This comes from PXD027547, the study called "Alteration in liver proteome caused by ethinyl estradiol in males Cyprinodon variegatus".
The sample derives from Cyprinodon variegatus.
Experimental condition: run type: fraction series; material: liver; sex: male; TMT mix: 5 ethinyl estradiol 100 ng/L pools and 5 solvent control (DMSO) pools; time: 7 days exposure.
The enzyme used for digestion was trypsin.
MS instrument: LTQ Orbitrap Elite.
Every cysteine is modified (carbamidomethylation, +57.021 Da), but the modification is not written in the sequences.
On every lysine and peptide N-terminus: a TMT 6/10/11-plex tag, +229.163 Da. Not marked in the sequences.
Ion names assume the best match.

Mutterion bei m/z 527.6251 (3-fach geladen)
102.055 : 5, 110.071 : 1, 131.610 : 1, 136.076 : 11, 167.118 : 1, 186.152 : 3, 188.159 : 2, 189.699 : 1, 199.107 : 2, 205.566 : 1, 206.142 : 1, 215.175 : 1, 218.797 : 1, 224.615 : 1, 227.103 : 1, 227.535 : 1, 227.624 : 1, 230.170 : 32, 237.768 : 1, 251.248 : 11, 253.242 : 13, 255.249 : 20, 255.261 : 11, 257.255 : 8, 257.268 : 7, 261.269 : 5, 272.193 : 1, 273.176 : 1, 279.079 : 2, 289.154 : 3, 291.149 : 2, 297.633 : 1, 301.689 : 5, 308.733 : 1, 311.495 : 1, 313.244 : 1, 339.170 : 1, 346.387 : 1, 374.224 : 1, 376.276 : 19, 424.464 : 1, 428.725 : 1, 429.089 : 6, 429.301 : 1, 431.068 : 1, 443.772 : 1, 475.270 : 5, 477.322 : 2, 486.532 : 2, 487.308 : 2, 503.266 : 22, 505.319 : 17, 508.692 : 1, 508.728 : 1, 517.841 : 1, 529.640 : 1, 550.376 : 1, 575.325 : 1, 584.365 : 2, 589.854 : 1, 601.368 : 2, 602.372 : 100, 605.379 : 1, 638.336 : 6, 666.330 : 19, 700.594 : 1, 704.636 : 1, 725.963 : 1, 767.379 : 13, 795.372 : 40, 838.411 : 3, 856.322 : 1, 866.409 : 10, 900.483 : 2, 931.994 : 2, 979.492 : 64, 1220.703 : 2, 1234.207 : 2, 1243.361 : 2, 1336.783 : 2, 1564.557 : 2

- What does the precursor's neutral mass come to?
  With 1.00728 as the proton mass, (m/z − 1.00728) × 3 = 1579.853 Da.

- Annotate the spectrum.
  376.276 = y1 +K, 505.319 = y2 +E, 602.372 = y3 +P, 301.689 = y3 2+, 374.224 = b2 +SG, 503.266 = b3 +E, 666.330 = b4 +Y, 795.372 = b5 +E, 866.409 = b6 +A, 979.492 = b7 +L, 487.308 = y2-H2O, 584.365 = y3-H2O, 475.270 = a3, 638.336 = a4, 767.379 = a5, 838.411 = a6, 199.107 = internal PE-CO, 227.103 = internal PE, 102.055 = immonium E, 136.076 = immonium Y, 230.170 = whole tag

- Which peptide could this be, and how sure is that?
  SGEYEALPEK
Reliability: 99%
Lower-ranked matches: none in contention

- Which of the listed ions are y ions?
  y1, y2 and y3.

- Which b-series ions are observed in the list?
  b2, b3, b4, b5, b6 and b7.